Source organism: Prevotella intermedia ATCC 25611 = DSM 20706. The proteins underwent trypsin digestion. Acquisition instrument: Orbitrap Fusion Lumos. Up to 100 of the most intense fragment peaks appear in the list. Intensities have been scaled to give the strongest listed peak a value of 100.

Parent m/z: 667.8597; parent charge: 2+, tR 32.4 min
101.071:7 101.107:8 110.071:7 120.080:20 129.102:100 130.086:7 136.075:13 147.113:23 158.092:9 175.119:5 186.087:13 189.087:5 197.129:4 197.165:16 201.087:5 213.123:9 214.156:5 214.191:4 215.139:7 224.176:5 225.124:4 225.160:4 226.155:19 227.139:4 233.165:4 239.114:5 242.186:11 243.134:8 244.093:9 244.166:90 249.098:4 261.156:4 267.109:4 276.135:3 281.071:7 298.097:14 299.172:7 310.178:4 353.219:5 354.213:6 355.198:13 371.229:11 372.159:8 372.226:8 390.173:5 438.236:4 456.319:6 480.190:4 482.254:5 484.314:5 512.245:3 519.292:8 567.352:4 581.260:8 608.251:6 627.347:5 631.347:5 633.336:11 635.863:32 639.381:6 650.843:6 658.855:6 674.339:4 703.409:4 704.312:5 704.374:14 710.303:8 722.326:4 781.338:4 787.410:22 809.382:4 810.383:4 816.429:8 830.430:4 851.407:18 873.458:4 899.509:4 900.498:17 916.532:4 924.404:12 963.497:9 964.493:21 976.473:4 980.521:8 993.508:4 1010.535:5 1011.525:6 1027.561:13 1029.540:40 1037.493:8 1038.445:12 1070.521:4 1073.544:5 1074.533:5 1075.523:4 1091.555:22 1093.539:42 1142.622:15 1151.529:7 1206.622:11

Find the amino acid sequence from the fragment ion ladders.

Precursor: m/z 667.8597; charge: 2+; neutral mass: 1333.705 Da.

y ions, from the C-terminus, starting at water plus a proton (19.018):
y1 147.113: +128.095 = K
y2 244.166: +97.053 = P
y3 372.226: +128.060 = Q
y4 519.292: +147.066 = F
y5 633.336: +114.044 = N
y6 704.374: +71.038 = A
y7 851.407: +147.033 = M(+15.99)
y8 964.493: +113.086 = L/I
y9 1093.539: +129.046 = E
y10 1206.622: +113.083 = L/I
Step from the final y ion to the whole peptide (MH+): 128.09 = K

Stepping through the b ions from the N-terminus, beginning from a proton (1.007):
b2 242.186: +241.179 = possibly K + L/I
b3 371.229: +129.043 = E
b4 484.314: +113.085 = L/I
b5 631.347: +147.033 = M(+15.99)
b7 816.429: +185.082 = possibly A + N, or G + Q
b8 963.497: +147.068 = F
b9 1091.555: +128.058 = Q
From the last b ion up to MH+ less water: 225.15 = possibly K + P

KIEIM[+15.9949]ANFQPK is the matched peptide, and its calculated mass is 1333.706 Da. The masses do not tell L from I, so that choice is not read from the ladders.

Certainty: 99%
Matched peaks: 129.102 = y1-H2O+, 244.166 = y2+, 1093.539 = y9+, 1029.540 = y9-CH4SO+, 635.863 = parent-CH4SO++, 147.113 = y1+, 1091.555 = b9+, 787.410 = y7-CH4SO+, 964.493 = y8+, 120.080 = Imm-F, 226.155 = y2-H2O+, 851.407 = y7+, 900.498 = y8-CH4SO+, 1142.622 = y10-CH4SO+, 704.374 = y6+, 355.198 = y3-NH3+, 1027.561 = b9-CH4SO+, 242.186 = b2+, 371.229 = b3+, 1206.622 = y10+, 633.336 = y5+, 963.497 = b8+, 519.292 = y4+, 372.159 = internal EIM[+15.9949]-H2O, 816.429 = b7+, 372.226 = y3+, 101.107 = a1+, 130.086 = y1-NH3+, 101.071 = Imm-Q, 456.319 = a4+, 658.855 = parent-H2O++, 354.213 = y3-H2O+, 1074.533 = b9-NH3+, 484.314 = b4+, 224.176 = b2-H2O+, 482.254 = b8++, 353.219 = b3-H2O+, 631.347 = b5+, 390.173 = internal EIM[+15.9949], 1073.544 = b9-H2O+, 567.352 = b5-CH4SO+, 1075.523 = y9-H2O+, 225.160 = b2-NH3+, 480.190 = internal M[+15.9949]ANF, 214.191 = a2+, 227.139 = y2-NH3+